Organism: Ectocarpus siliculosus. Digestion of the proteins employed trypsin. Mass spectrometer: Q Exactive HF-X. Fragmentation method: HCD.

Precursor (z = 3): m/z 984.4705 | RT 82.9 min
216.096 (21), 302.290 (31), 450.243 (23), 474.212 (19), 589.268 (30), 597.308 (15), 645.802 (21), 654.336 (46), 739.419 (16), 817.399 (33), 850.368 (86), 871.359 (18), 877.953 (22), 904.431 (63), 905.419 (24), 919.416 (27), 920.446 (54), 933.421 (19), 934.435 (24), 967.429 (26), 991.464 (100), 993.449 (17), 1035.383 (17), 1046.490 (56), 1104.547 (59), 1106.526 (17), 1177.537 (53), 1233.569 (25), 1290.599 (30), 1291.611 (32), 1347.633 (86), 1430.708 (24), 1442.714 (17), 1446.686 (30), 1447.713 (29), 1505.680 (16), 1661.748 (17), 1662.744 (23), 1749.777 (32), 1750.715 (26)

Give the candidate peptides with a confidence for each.
YNRDTAEPVMLSQVNELSSYGFFQR
Probability: 0.99

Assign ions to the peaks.
216.096 = int(SQ), 450.243 = y3, 474.212 = b8^2, 589.268 = b10^2, 597.308 = y4, 645.802 = b11^2, 654.336 = y5, 817.399 = y6, 850.368 = b7, 904.431 = y7, 991.464 = y8, 1046.490 = b9, 1104.547 = y9, 1177.537 = b10, 1233.569 = y10, 1290.599 = b11, 1291.611 = b11 13C, 1347.633 = y11, 1446.686 = y12, 1505.680 = b13